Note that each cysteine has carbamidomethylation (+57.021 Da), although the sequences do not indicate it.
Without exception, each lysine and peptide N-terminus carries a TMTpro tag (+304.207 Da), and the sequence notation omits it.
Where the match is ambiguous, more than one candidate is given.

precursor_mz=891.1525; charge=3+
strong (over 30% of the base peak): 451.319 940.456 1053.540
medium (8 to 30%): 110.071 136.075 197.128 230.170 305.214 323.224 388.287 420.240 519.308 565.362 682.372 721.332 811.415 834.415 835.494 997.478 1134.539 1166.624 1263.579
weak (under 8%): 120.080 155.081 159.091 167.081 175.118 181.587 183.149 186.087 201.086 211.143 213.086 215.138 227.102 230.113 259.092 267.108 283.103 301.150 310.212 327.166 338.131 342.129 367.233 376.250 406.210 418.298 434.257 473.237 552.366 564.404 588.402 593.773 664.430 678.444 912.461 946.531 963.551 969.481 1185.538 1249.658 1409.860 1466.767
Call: DVYEELLTQAEIQGNVNK, 99%
Chemical formula: C105[13C]14H193N25[15N]4O39; Calculated monoisotopic mass: 2670.4362 Da; Error: -0.2 ppm; Share of listed intensity explained: 60%; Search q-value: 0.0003; Residues the ladder does not order: T8-A10, E11-I12, G14-N15
What each peak is: 451.319 is y1 +K | 565.362 is y2 +N | 664.430 is y3 +V | 835.494 is y5 +GN | 963.551 is y6 +Q | 420.240 is b1 +D | 519.308 is b2 +V | 682.372 is b3 +Y | 811.415 is b4 +E | 940.456 is b5 +E | 1053.540 is b6 +L | 1166.624 is b7 +L | 1466.767 is b10 +TQA | 946.531 is y6-17 | 1249.658 is b8-18 | 912.461 is a5 | 186.087 is int. QG | 197.128 is int. LT-18 | 201.086 is int. AE | 215.138 is int. LT | 230.113 is int. TQ | 259.092 is int. EE | 301.150 is int. TQA | 136.075 is immonium Y | 305.214 is whole tag

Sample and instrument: Biological source: Mus musculus. Experimental condition: material: chondrocytes; extract: total protein (unenriched); fraction: 10. Proteolysis: trypsin. The data come from Orbitrap Fusion Lumos.